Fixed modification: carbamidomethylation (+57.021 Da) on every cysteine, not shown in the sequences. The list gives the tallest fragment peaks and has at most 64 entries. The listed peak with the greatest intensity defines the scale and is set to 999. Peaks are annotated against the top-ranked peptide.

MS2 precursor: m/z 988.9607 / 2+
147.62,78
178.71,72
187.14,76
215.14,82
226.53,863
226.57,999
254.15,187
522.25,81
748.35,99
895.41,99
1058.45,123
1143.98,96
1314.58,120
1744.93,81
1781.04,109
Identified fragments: 895.41: y7; 1058.45: y8; 1314.58: y11; 215.14: b2; 254.15: b3-H2O; 187.14: a2
Candidate peptides:
* ITGIDYGAQYFEEDVEK, strong, 90%
PTMs: none
Formula: C89H129N19O32
Precursor error: +0.9 ppm
Bonds covered: 4 of 16
Measured neutral mass: 1975.907 Da
Stretches of unproven order: I1-T2, G3-Y6, G7-Q9, F11-K17

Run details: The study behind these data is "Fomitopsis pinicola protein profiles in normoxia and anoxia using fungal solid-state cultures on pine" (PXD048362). Sample origin: Fomitopsis pinicola. Protein cleavage by trypsin. The data come from Orbitrap Exploris 480.